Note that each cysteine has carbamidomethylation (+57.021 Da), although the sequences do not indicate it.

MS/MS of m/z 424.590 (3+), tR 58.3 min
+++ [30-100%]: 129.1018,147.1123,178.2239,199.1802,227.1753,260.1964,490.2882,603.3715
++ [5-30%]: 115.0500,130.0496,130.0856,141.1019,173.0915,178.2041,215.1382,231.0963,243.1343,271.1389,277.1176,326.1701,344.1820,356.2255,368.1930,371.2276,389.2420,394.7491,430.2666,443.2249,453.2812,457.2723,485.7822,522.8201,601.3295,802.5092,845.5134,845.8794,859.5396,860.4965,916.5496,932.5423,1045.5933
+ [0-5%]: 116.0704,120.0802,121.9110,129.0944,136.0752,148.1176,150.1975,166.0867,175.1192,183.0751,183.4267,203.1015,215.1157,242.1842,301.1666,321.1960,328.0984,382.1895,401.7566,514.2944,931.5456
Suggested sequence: LLEAK(gg)ITELK
Confidence in the match: secure, 99%
Chemical formula: C57H102N14O18
Theoretical neutral mass: 1270.7497 Da
Matched intensity: 64%
Backbone bonds with an ion: 8 of 9
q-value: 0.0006
Source protein: Syntaxin-binding protein 4 (STXBP4, Q6ZWJ1)
Protein positions: 376-385
Taxon: Homo sapiens
Precursor neutral mass: 1270.748 Da
Order taken from the database: none
Fragment ions: 129.1018 is y1-H2O+, 130.0856 is y1-NH3+, 147.1123 is y1+, 148.1176 is y1+ isotope, 199.1802 is a2+, 203.1015 is int. TE-CO, 215.1382 is int. IT, 227.1753 is b2+, 231.0963 is int. TE, 243.1343 is int. LE, 260.1964 is y2+, 326.1701 is int. ITE-H2O, 344.1820 is int. ITE, 371.2276 is y3-H2O+, 389.2420 is y3+, 443.2249 is int. EAK(gg), 490.2882 is y4+, 514.2944 is y8-H2O++, 603.3715 is y5+, 845.5134 is y6+, 916.5496 is y7+, 1045.5933 is y8+

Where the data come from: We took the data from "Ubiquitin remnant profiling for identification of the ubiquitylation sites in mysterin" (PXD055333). Sample organism: Homo sapiens. Recorded for this sample: strain: HEK293T; material: cells; genotype: mysterin wild type overexpression; extract: K-ε-GG ubiquitin remnant peptide enrichment. Protease used: trypsin. Peptides were fragmented with HCD and the spectra were recorded on Orbitrap Fusion Lumos.